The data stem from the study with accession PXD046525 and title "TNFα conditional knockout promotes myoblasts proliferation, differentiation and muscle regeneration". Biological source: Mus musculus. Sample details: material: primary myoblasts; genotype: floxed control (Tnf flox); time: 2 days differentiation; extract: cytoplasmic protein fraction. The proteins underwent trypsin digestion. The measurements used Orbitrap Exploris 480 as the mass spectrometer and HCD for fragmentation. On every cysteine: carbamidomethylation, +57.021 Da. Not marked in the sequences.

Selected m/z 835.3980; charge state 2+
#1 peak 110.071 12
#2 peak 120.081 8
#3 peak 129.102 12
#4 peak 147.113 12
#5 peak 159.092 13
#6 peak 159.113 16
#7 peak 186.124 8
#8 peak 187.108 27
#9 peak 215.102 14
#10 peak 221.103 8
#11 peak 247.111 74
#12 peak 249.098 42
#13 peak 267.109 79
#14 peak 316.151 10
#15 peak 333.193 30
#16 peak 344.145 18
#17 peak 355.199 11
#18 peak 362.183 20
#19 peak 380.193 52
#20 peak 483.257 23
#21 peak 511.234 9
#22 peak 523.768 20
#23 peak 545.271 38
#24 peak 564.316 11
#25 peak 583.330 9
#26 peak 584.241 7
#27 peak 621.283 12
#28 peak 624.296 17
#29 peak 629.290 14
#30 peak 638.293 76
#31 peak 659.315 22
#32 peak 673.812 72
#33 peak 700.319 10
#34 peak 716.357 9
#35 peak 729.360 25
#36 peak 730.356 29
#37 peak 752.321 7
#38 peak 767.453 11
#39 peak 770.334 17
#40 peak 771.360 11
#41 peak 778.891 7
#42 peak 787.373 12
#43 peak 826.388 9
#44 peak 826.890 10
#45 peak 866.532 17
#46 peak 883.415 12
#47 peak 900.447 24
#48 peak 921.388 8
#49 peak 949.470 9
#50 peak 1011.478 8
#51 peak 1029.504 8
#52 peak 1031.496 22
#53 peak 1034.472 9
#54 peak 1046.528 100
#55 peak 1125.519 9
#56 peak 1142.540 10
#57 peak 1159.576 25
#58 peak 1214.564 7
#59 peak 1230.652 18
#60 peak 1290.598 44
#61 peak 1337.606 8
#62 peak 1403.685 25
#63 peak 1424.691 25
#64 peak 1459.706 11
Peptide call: EHIMQMLQNPDWK
Chance of being right: 99%
Formula: C73H112N20O21S2
Intensity explained: 40%
Labelled peaks: 267.109: b2, 380.193: b3, 1290.598: y10, 249.098: b2-18, 545.271: y4, 333.193: y2, 1403.685: y11, 659.315: y5, 1031.496: y8, 362.183: b3-18, 770.334: b6, 159.092: Imm-W, 110.071: Imm-H, 787.373: y6, 129.102: y1-18, 147.113: y1, 883.415: b7, 621.283: b5-18, 826.890: parent-17(2+), 1142.540: y9-17, 1125.519: b9, 826.388: parent-18(2+), 511.234: b4, 1011.478: b8, 1337.606: b11, 752.321: b6-18